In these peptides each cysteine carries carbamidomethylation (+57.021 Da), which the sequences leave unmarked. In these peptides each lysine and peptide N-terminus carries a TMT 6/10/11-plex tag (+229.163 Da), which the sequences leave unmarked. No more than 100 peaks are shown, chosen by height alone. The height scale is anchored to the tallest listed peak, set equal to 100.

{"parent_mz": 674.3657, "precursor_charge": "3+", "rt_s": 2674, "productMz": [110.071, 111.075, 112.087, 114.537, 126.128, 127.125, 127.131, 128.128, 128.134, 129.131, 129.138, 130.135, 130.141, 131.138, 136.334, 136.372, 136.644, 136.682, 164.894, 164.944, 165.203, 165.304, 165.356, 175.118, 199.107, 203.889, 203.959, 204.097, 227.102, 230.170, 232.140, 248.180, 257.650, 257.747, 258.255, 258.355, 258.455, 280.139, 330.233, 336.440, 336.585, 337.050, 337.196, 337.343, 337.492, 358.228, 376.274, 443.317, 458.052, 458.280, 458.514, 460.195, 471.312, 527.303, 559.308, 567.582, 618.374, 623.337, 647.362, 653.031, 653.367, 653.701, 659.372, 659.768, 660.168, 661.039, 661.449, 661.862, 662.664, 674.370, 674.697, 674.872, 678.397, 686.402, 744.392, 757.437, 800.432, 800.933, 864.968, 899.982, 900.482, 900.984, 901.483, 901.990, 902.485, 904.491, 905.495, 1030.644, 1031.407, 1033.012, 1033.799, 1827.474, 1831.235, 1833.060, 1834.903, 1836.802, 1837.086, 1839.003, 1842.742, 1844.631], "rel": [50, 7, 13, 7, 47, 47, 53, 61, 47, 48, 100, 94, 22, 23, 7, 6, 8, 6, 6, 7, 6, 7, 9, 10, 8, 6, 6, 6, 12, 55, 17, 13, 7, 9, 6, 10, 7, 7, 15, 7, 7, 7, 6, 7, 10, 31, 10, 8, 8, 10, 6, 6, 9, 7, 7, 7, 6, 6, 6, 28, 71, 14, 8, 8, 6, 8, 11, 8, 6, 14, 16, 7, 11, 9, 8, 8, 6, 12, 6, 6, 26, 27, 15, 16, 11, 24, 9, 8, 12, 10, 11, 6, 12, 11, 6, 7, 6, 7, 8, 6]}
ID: QLGASAM[+15.9949]GRPEGSSAK, 90%
Theoretical neutral mass: 2020.0777 Da | Precursor error: -1.2 ppm | From protein: Tetratricopeptide repeat protein 39B (Ttc39b, Q8BYY4) | Neutral mass: 2020.075 Da | Stretches of unproven order: G3-S5, M7-R9, P10-E11, G12-A15
Annotation: R-NH3 immonium 112.09 | tag reporter 126.13 | tag reporter 127.13 | tag reporter 127.13 | tag reporter 128.13 | tag reporter 128.13 | tag reporter 129.13 | tag reporter 129.14 | tag reporter 130.14 | tag reporter 130.14 | tag reporter 131.14 | intact tag 230.17 | a1 330.23 | b1 358.23 | y1 376.27 | a2 443.32 | b2 471.31 | b9^2+ 559.31 | prec-CH4SO^3+ 653.03 | prec^3+ 674.37 | y5 678.40 | b5 686.40 | b6 757.44

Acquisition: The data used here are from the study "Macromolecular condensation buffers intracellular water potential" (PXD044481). Species of origin: Mus musculus. Sample details: material: primary lung fibroblasts; tmt channels: control, hypoosmotic, hyperosmotic, low temperature, high temperature (duplicates) mixed in one run. Digested with trypsin. The peptide ions were fragmented by HCD; the mass spectrometer was Q Exactive.